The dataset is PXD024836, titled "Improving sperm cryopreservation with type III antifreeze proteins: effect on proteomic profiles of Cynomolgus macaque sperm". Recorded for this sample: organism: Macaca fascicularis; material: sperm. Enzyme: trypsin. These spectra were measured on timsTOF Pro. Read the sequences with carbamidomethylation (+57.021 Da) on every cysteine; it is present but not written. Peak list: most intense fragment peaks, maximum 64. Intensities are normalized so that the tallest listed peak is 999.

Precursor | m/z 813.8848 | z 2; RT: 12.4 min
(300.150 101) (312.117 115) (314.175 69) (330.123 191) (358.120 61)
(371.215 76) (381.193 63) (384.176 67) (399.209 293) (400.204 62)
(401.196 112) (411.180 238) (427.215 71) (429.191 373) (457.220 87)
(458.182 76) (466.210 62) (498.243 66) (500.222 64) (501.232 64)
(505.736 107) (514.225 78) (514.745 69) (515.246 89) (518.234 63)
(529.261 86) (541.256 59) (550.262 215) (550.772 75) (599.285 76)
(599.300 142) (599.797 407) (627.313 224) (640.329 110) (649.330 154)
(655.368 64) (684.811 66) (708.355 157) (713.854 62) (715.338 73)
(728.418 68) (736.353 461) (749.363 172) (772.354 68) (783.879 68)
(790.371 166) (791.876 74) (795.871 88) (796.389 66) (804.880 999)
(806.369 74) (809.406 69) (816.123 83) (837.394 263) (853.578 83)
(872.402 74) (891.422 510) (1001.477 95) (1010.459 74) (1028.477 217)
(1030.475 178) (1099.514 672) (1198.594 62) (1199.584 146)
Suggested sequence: EAEVVAHTYLDSHR, probability 0.99
Elemental formula: C70H107N21O24; Precursor error: -15.2 ppm; Share of listed intensity explained: 75%; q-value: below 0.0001; Observed mass: 1625.755 Da; Stretches of unproven order: S12-R14
Labelled peaks:
m/z 399.209: y(3)
m/z 514.225: y(4)
m/z 627.313: y(5)
m/z 790.371: y(6)
m/z 891.422: y(7)
m/z 1028.477: y(8)
m/z 514.745: y(8) 2+
m/z 1099.514: y(9)
m/z 550.262: y(9) 2+
m/z 1198.594: y(10)
m/z 599.797: y(10) 2+
m/z 649.330: y(11) 2+
m/z 713.854: y(12) 2+
m/z 749.363: y(13) 2+
m/z 330.123: b(3)
m/z 429.191: b(4)
m/z 599.300: b(6)
m/z 736.353: b(7)
m/z 837.394: b(8)
m/z 381.193: y(3)-H2O
m/z 772.354: y(6)-H2O
m/z 1010.459: y(8)-H2O
m/z 505.736: y(8)-H2O 2+
m/z 541.256: y(9)-H2O 2+
m/z 640.329: y(11)-H2O 2+
m/z 312.117: b(3)-H2O
m/z 411.180: b(4)-H2O
m/z 401.196: a(4)
m/z 708.355: a(7)
m/z 809.406: a(8)
m/z 804.880: p-H2O 2+
m/z 300.150: internal AEV
m/z 515.246: y(8) 2+ M+1